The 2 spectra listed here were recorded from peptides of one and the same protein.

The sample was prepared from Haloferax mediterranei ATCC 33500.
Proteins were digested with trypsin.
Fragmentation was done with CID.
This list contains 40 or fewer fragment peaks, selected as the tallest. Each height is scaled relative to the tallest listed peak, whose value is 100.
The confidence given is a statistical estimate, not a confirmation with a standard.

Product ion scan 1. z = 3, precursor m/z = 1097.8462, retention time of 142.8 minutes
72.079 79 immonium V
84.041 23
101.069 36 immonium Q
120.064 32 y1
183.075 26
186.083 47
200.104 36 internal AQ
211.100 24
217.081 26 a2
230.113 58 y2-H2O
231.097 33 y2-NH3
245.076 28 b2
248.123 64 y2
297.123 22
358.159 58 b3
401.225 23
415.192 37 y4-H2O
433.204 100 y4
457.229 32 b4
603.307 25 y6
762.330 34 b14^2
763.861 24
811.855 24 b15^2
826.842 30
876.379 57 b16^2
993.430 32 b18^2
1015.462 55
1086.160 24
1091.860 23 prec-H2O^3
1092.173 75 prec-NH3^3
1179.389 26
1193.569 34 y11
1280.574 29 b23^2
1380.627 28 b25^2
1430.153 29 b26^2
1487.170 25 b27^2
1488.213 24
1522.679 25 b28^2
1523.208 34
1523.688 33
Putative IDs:
1) DELVAEAEDHIDDAVEYAIGKFEEAVNAQT, high

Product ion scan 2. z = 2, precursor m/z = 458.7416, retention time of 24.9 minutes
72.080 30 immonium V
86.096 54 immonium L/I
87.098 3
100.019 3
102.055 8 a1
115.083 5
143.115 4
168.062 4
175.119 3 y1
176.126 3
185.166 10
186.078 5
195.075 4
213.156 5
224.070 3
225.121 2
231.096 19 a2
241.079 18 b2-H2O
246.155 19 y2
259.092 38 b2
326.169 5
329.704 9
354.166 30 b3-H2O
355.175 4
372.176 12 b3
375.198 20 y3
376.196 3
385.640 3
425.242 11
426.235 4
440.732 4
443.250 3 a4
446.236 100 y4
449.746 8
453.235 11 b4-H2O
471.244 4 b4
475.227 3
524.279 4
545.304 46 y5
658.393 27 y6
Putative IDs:
1) EELVAEAR, high

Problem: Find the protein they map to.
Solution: ATP synthase subunit H (atpH, I3R1C5).

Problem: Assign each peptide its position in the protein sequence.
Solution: EELVAEAR (29-36), DELVAEAEDHIDDAVEYAIGKFEEAVNAQT (81-110).

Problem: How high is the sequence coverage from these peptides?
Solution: Coverage = 38/110 residues = 35%.